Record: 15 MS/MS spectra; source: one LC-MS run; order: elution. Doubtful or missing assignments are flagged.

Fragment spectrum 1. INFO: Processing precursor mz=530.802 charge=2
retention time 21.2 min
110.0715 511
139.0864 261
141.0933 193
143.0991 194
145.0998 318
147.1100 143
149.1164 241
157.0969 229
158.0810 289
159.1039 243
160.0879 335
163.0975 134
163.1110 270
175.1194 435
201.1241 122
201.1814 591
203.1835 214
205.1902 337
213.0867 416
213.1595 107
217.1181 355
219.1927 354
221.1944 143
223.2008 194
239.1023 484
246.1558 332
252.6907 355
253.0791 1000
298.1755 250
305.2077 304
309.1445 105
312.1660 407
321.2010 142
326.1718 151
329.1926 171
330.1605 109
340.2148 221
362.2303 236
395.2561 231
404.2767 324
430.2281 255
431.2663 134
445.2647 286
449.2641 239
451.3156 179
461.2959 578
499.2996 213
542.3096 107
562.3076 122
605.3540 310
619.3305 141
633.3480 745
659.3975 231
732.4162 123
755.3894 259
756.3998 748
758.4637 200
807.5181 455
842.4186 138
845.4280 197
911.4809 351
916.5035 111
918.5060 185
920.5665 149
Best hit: [iTRAQ8plex]-GAEGLPGR 0.65
Fragment annotation:
| m/z | ion |
|---|---|
| 175.12 | y1 |
| 329.19 | y3 |
| 499.30 | y5 |
| 362.23 | b1 |
| 562.31 | b3 |
| 619.33 | b4 |
| 732.42 | b5 |
| 312.17 | y3-NH3 |

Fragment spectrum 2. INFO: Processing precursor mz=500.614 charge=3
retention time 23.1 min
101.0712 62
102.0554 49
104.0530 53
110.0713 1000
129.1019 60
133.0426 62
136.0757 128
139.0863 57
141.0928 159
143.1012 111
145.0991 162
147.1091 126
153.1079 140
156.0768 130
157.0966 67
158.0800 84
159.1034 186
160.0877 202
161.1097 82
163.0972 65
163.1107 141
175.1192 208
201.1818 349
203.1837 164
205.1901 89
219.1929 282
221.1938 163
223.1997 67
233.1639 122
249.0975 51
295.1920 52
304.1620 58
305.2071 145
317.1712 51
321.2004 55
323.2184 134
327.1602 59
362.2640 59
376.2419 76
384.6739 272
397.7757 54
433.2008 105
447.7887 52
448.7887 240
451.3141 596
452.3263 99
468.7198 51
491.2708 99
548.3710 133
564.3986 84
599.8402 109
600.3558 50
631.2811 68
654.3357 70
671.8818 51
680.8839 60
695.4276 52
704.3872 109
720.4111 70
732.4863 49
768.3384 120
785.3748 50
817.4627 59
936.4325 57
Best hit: HFRPDDPAIK[iTRAQ8plex] 0.98
Fragment annotation:
| m/z | ion |
|---|---|
| 451.31 | y1 |
| 564.40 | y2 |
| 732.49 | y4 |
| 327.16 | b5(2+) |
| 768.34 | b6 |
| 384.67 | b6(2+) |
| 433.20 | b7(2+) |
| 936.43 | b8 |
| 468.72 | b8(2+) |
| 599.84 | y8-NH3(2+) |
| 110.07 | Imm-H |

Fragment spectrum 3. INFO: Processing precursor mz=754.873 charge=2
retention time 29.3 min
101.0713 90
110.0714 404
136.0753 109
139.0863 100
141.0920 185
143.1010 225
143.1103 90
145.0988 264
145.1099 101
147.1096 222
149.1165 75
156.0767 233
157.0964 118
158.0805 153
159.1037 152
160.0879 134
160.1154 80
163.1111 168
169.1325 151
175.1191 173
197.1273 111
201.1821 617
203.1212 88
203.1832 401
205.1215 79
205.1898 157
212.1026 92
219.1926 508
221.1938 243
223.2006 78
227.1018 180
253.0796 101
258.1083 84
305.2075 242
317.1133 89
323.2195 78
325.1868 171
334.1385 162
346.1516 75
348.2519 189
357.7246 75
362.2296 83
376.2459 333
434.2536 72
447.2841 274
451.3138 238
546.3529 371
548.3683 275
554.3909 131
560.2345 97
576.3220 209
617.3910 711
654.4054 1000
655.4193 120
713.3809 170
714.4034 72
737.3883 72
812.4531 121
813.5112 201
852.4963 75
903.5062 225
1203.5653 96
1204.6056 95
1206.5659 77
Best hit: [iTRAQ8plex]-GVDHVHPEWE 0.65
Fragment annotation:
| m/z | ion |
|---|---|
| 334.14 | y2 |
| 560.23 | y4 |
| 362.23 | b1 |
| 576.32 | b3 |
| 713.38 | b4 |
| 812.45 | b5 |
| 110.07 | Imm-H |

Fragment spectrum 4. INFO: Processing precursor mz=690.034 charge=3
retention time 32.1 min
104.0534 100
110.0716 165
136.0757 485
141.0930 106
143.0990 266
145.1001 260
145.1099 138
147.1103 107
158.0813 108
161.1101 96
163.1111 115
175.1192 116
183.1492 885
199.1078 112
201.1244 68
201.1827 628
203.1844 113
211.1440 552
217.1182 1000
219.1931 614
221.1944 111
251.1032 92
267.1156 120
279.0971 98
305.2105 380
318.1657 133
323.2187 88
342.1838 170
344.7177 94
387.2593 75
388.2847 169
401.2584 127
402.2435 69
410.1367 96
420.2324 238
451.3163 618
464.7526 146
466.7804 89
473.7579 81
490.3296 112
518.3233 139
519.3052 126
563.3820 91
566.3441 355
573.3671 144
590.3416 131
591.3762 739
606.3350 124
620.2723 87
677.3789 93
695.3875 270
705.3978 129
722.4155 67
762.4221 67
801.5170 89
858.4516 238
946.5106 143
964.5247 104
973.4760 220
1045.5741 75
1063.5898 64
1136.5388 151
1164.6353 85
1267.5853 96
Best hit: TGK[iTRAQ8plex]PIMYDYEDK[iTRAQ8plex] 0.99
Fragment annotation:
| m/z | ion |
|---|---|
| 451.32 | y1 |
| 566.34 | y2 |
| 695.39 | y3 |
| 858.45 | y4 |
| 973.48 | y5 |
| 1136.54 | y6 |
| 1267.59 | y7 |
| 591.38 | b3 |
| 344.72 | b4(2+) |
| 801.52 | b5 |
| 401.26 | b5(2+) |
| 466.78 | b6(2+) |
| 677.38 | y3-H2O |
| 946.51 | y10-H2O(2+) |
| 573.37 | b3-H2O |
| 563.38 | a3 |
| 342.18 | PIM internal |
| 410.14 | MYD internal |
| 620.27 | PIMYD internal |
| 104.05 | Imm-M |
| 136.08 | Imm-Y |
| 305.21 | cleaved tag |

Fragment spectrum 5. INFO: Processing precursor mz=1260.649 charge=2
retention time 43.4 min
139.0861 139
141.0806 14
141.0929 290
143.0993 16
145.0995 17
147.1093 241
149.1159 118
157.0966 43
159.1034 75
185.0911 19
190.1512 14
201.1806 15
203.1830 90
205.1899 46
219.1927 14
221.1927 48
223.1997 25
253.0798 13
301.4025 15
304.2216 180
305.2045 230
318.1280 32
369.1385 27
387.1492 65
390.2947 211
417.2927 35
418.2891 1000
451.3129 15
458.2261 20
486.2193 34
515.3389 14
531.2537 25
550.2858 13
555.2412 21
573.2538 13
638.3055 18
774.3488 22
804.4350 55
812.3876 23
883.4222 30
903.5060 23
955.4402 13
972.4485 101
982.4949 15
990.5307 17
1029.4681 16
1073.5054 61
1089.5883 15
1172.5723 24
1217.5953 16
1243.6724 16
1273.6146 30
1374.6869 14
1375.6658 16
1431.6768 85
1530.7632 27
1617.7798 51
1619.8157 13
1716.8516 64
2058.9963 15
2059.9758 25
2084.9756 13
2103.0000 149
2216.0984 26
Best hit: [iTRAQ8plex]-LPSSDVSVGTTVTPTGWGRPSD 0.99
Fragment annotation:
| m/z | ion |
|---|---|
| 318.13 | y3 |
| 531.25 | y5 |
| 774.35 | y7 |
| 972.45 | y9 |
| 1073.51 | y10 |
| 1172.57 | y11 |
| 1273.61 | y12 |
| 1374.69 | y13 |
| 1431.68 | y14 |
| 1530.76 | y15 |
| 1617.78 | y16 |
| 1716.85 | y17 |
| 2103.00 | y21 |
| 418.29 | b1 |
| 804.44 | b5 |
| 903.51 | b6 |
| 990.53 | b7 |
| 1089.59 | b8 |
| 955.44 | y9-NH3 |
| 2084.98 | y21-H2O |
| 390.29 | a1 |
| 157.10 | VG internal |
| 185.09 | PS internal |
| 387.15 | PSSD internal |
| 486.22 | PSSDV internal |

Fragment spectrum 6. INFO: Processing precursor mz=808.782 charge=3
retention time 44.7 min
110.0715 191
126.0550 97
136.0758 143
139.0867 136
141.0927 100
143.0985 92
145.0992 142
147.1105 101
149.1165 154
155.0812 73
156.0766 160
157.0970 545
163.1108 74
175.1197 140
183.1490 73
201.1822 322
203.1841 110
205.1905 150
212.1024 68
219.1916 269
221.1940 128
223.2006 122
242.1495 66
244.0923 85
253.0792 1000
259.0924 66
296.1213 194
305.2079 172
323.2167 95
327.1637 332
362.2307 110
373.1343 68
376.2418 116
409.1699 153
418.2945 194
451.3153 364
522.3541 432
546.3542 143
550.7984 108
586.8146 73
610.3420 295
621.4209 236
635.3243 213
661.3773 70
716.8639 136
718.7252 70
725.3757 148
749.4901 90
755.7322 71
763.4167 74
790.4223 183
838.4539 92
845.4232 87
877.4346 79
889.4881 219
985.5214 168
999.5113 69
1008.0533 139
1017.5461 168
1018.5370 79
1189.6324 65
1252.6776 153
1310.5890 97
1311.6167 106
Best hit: [iTRAQ8plex]-LQDEVQTANEELQVAK[iTRAQ8plex] as its M+1 isotope 0.98
Fragment annotation:
| m/z | ion |
|---|---|
| 451.32 | y1 |
| 522.35 | y2 |
| 621.42 | y3 |
| 418.29 | b1 |
| 546.35 | b2 |
| 661.38 | b3 |
| 790.42 | b4 |
| 889.49 | b5 |
| 1017.55 | b6 |
| 1189.63 | b8 |
| 373.13 | QDE internal |

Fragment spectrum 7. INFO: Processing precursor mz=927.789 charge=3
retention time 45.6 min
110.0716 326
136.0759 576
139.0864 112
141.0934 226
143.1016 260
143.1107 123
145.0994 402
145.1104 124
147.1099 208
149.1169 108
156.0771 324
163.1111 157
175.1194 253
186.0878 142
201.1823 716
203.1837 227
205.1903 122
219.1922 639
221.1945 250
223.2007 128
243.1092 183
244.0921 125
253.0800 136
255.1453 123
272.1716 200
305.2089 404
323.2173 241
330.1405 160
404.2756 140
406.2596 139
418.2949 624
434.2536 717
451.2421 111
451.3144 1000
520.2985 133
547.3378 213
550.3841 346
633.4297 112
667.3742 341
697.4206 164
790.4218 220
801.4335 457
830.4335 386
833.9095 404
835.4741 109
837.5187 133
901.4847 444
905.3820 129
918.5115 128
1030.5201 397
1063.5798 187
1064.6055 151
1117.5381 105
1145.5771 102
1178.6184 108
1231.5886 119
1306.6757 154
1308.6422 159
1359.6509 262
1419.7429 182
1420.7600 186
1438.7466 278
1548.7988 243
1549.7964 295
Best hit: [iTRAQ8plex]-TNFYAESGGQIYDEGFM[Oxidation]VK[iTRAQ8plex] as its M+1 isotope 0.95
Fragment annotation:
| m/z | ion |
|---|---|
| 451.31 | y1 |
| 550.38 | y2 |
| 697.42 | y3 |
| 1145.58 | y7 |
| 1308.64 | y8 |
| 1549.80 | y10 |
| 406.26 | b1 |
| 520.30 | b2 |
| 667.37 | b3 |
| 830.43 | b4 |
| 901.48 | b5 |
| 1030.52 | b6 |
| 1117.54 | b7 |
| 1231.59 | b9 |
| 1359.65 | b10 |
| 243.11 | GGQ internal |
| 330.14 | SGGQ internal |
| 136.08 | Imm-Y |

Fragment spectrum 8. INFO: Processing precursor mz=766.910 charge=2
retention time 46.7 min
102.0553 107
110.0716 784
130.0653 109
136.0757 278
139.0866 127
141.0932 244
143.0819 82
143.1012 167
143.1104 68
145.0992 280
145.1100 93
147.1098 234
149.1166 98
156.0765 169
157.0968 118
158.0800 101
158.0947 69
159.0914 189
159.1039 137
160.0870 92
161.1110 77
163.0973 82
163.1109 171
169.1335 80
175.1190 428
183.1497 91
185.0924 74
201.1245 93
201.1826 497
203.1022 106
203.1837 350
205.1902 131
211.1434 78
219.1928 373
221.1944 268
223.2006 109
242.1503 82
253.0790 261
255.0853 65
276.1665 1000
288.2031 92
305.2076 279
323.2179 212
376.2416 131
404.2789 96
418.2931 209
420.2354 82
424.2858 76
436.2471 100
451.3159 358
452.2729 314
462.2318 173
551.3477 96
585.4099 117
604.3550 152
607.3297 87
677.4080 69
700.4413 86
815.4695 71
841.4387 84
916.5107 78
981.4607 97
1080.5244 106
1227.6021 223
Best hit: [iTRAQ8plex]-FVTFVGDADTR as its M+1 isotope 0.99
Fragment annotation:
| m/z | ion |
|---|---|
| 175.12 | y1 |
| 276.17 | y2 |
| 462.23 | y4 |
| 981.46 | y9 |
| 1080.52 | y10 |
| 452.27 | b1 |
| 551.35 | b2 |
| 158.09 | y1-NH3 |
| 424.29 | a1 |

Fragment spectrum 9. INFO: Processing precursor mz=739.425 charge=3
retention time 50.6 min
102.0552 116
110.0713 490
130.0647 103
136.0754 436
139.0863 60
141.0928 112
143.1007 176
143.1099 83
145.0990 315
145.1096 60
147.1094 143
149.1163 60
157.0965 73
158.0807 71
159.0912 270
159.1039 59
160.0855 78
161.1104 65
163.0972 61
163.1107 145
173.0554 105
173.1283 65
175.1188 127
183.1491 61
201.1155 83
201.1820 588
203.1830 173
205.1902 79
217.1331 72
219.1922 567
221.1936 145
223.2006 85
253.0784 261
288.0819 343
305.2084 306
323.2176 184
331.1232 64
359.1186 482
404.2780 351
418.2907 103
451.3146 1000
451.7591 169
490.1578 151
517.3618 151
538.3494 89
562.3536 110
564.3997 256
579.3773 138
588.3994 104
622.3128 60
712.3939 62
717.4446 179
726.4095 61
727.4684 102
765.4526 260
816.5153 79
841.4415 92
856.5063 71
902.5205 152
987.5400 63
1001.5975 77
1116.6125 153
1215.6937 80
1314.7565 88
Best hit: [iTRAQ8plex]-VLAEVNADVVHWQK[iTRAQ8plex] 0.99
Fragment annotation:
| m/z | ion |
|---|---|
| 451.31 | y1 |
| 579.38 | y2 |
| 765.45 | y3 |
| 902.52 | y4 |
| 451.76 | y4(2+) |
| 404.28 | b1 |
| 517.36 | b2 |
| 588.40 | b3 |
| 717.44 | b4 |
| 816.52 | b5 |
| 1001.60 | b7 |
| 1116.61 | b8 |
| 1215.69 | b9 |
| 1314.76 | b10 |
| 726.41 | b11(2+) |
| 562.35 | y2-NH3 |
| 841.44 | y12-H2O(2+) |
| 102.06 | Imm-E |
| 110.07 | Imm-H |
| 159.09 | Imm-W |

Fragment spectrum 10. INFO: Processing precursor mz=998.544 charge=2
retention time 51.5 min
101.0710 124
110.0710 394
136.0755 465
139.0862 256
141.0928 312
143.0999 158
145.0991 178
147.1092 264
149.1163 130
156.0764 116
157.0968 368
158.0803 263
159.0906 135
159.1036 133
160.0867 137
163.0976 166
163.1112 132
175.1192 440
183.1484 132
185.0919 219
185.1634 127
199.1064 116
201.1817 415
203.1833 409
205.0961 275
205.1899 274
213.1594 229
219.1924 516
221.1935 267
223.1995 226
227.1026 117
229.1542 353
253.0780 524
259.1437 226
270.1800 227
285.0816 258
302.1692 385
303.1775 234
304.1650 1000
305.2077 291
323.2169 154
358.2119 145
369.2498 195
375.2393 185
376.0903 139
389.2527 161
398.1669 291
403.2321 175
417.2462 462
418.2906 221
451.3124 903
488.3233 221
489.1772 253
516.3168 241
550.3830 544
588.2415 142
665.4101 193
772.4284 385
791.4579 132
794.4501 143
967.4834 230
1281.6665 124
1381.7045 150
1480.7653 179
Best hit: FGVLVVTLDEEEDVK[iTRAQ8plex] 0.99
Fragment annotation:
| m/z | ion |
|---|---|
| 451.31 | y1 |
| 550.38 | y2 |
| 665.41 | y3 |
| 794.45 | y4 |
| 1381.70 | y9 |
| 1480.77 | y10 |
| 205.10 | b2 |
| 304.17 | b3 |
| 417.25 | b4 |
| 516.32 | b5 |
| 389.25 | a4 |
| 488.32 | a5 |
| 270.18 | GVL internal |
| 369.25 | GVLV internal |

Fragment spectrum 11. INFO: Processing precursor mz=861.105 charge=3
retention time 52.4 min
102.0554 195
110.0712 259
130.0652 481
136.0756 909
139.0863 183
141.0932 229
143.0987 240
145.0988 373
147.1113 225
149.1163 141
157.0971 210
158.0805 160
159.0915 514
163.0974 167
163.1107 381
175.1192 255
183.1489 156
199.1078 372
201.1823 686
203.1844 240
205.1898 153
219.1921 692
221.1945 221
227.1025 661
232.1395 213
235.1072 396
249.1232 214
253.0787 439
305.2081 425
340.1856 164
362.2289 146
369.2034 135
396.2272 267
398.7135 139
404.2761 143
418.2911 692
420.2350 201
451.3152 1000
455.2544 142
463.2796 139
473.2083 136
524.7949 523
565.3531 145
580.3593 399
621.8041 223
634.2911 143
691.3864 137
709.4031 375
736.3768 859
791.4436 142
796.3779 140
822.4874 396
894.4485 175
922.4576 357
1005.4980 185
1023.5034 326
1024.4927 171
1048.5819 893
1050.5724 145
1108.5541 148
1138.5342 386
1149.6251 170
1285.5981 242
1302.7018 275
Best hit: [iTRAQ8plex]-GTTGDWTN[Deamidated]FFTPELEEK[iTRAQ8plex] 0.90
Fragment annotation:
| m/z | ion |
|---|---|
| 451.32 | y1 |
| 580.36 | y2 |
| 709.40 | y3 |
| 822.49 | y4 |
| 1048.58 | y6 |
| 524.79 | y6(2+) |
| 1149.63 | y7 |
| 463.28 | b2 |
| 736.38 | b5 |
| 922.46 | b6 |
| 1023.50 | b7 |
| 1138.53 | b8 |
| 1285.60 | b9 |
| 691.39 | y3-H2O |
| 1005.50 | b7-H2O |
| 340.19 | PEL internal |
| 102.06 | Imm-E |
| 159.09 | Imm-W |

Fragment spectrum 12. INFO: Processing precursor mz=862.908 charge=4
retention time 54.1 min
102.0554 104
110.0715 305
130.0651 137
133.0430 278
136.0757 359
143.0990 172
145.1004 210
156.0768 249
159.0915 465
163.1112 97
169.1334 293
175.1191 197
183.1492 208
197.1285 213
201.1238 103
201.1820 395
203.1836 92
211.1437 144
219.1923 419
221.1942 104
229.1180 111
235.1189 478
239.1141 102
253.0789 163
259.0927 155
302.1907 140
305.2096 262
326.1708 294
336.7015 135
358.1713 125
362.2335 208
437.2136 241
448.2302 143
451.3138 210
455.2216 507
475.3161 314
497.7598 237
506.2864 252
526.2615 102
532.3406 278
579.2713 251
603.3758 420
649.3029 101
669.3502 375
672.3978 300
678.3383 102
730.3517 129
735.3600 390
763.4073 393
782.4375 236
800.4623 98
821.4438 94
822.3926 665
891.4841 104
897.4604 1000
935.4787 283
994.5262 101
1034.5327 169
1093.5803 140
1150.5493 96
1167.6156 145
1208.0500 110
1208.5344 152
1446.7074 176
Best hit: [iTRAQ8plex]-GIGAC[Carbamidomethyl]VGDN[Deamidated]GGPLMC[Carbamidomethyl]HTPEGEVISGVMSWR 0.90
Fragment annotation:
| m/z | ion |
|---|---|
| 175.12 | y1 |
| 448.23 | y3 |
| 579.27 | y4 |
| 678.34 | y5 |
| 735.36 | y6 |
| 822.39 | y7 |
| 935.48 | y8 |
| 1446.71 | y13 |
| 362.23 | b1 |
| 475.32 | b2 |
| 532.34 | b3 |
| 603.38 | b4 |
| 763.41 | b5 |
| 1034.53 | b8 |
| 1208.05 | b21(2+) |
| 102.06 | Imm-E |
| 110.07 | Imm-H |
| 133.04 | Imm-C(cam) |
| 159.09 | Imm-W |

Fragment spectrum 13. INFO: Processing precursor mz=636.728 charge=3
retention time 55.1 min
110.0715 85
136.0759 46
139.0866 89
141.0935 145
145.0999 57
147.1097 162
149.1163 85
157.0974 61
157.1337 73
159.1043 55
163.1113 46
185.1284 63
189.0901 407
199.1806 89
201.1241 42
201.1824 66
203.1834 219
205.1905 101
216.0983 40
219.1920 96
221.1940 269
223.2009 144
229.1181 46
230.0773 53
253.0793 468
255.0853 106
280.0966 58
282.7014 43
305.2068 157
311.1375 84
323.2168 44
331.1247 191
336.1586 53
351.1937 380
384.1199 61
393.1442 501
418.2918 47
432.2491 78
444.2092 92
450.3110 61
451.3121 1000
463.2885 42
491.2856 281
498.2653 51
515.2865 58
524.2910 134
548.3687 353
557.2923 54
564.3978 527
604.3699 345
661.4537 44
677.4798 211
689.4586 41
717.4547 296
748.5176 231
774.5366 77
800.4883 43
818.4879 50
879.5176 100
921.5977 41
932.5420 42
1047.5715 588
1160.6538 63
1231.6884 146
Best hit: [iTRAQ8plex]-WLLTNDIALIK[iTRAQ8plex] 0.99
Fragment annotation:
| m/z | ion |
|---|---|
| 451.31 | y1 |
| 564.40 | y2 |
| 282.70 | y2(2+) |
| 677.48 | y3 |
| 748.52 | y4 |
| 491.29 | b1 |
| 604.37 | b2 |
| 717.45 | b3 |
| 932.54 | b5 |
| 1047.57 | b6 |
| 1160.65 | b7 |
| 1231.69 | b8 |
| 800.49 | b4-H2O |
| 463.29 | a1 |
| 689.46 | a3 |
| 331.12 | TND internal |

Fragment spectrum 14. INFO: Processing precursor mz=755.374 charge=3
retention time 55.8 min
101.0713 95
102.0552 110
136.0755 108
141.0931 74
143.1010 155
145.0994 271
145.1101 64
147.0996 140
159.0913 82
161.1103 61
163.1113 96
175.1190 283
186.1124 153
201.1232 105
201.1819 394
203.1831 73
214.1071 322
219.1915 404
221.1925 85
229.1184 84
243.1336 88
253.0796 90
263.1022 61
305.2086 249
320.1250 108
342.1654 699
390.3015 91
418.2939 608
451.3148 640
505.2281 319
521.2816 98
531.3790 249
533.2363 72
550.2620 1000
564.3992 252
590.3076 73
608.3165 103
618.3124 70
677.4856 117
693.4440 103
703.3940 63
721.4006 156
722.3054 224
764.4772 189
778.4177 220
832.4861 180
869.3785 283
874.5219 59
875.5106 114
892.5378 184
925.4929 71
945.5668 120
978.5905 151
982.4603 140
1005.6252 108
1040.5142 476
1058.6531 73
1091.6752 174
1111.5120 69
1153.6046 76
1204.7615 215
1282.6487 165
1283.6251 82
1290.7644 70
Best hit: [iTRAQ8plex]-SESLGFDLELFGDPYDR 0.99
Fragment annotation:
| m/z | ion |
|---|---|
| 175.12 | y1 |
| 550.26 | y4 |
| 722.31 | y6 |
| 869.38 | y7 |
| 982.46 | y8 |
| 1111.51 | y9 |
| 521.28 | b2 |
| 608.32 | b3 |
| 721.40 | b4 |
| 778.42 | b5 |
| 925.49 | b6 |
| 1040.51 | b7 |
| 1153.60 | b8 |
| 1282.65 | b9 |
| 533.24 | y4-NH3 |
| 590.31 | b3-H2O |
| 703.39 | b4-H2O |
| 320.13 | GFD internal |
| 505.23 | FDLE internal |
| 102.06 | Imm-E |
| 136.08 | Imm-Y |

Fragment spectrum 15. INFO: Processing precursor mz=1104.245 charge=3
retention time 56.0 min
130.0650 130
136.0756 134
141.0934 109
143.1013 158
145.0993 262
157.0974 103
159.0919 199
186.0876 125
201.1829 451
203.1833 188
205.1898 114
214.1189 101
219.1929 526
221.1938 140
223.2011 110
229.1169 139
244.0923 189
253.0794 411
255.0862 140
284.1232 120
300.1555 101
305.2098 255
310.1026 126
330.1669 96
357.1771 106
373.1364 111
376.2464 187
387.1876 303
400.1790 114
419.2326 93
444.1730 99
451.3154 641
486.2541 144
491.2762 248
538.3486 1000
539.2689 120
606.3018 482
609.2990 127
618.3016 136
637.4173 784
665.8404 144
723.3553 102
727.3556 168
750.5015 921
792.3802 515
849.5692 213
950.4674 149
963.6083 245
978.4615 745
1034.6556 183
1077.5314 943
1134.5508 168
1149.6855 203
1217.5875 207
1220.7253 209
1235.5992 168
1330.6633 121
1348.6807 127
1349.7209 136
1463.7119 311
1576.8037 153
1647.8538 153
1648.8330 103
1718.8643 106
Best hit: [iTRAQ8plex]-AN[Deamidated]DWWVGTIDLAANEEADANVIVSK[iTRAQ8plex] 0.99
Fragment annotation:
| m/z | ion |
|---|---|
| 451.32 | y1 |
| 538.35 | y2 |
| 637.42 | y3 |
| 750.50 | y4 |
| 849.57 | y5 |
| 963.61 | y6 |
| 1034.66 | y7 |
| 1149.69 | y8 |
| 1220.73 | y9 |
| 376.25 | b1 |
| 491.28 | b2 |
| 606.30 | b3 |
| 792.38 | b4 |
| 978.46 | b5 |
| 1077.53 | b6 |
| 1134.55 | b7 |
| 1235.60 | b8 |
| 1348.68 | b9 |
| 1463.71 | b10 |
| 1576.80 | b11 |
| 1718.86 | b13 |
| 1217.59 | b8-H2O |
| 1330.66 | b9-H2O |
| 950.47 | a5 |
| 157.10 | VG internal |
| 186.09 | AN internal |
| 214.12 | NV internal |
| 229.12 | ID internal |
| 244.09 | NE internal |
| 300.16 | DLA internal |
| 330.17 | TID internal |
| 373.14 | NEE internal |
| 387.19 | GTID internal |
| 400.18 | DANV internal |
| 444.17 | ANEE internal |
| 159.09 | Imm-W |
| 305.21 | cleaved tag |

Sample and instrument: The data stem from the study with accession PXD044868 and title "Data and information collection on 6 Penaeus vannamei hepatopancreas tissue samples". The sample analysed here came from Penaeus vannamei. Conditions of this sample: material: hepatopancreas; treatment: white spot syndrome virus infection; time: 12 h post infection. Proteins were proteolysed with trypsin. Analysis was carried out on Q Exactive HF.